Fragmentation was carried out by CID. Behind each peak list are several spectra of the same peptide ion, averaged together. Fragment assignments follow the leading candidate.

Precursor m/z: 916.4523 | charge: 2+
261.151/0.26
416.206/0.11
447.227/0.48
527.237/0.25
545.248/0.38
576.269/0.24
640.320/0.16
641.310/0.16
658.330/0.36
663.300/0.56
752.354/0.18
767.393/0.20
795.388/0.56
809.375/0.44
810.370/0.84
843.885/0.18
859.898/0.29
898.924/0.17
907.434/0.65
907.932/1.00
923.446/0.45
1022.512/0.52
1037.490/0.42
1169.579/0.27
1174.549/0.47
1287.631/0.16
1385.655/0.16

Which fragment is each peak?
y2 (261.15) | y3 (447.23) | y4 (576.27) | y5 (663.30) | y6 (810.37) | y8 (1037.49) | y9 (1174.55) | y10 (1287.63) | y12^2 (752.35) | y13^2 (809.38) | y14^2 (859.90) | b4 (416.21) | b5 (545.25) | b6 (658.33) | b7 (795.39) | b8 (923.45) | b9 (1022.51) | b10 (1169.58) | b12 (1385.66) | b5-18 (527.24) | b6-18 (640.32) | b6-17 (641.31) | a7 (767.39) | prec-18^2 (907.43) | prec-17^2 (907.93)

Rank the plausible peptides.
  LTNSELHQVFSEWNK, probability 0.99

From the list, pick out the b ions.
b4, b5, b6, b7, b8, b9, b10 and b12.

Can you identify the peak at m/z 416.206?
The ion b4 gives the peak at m/z 416.206; it corresponds to the first 4 residues (LTNS), charge 1+.

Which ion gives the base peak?
The signal at m/z 907.932 is annotated prec-17^2: the whole peptide after loss of ammonia.

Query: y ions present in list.
y2, y3, y4, y5, y6, y8, y9, y10, y12, y13 and y14.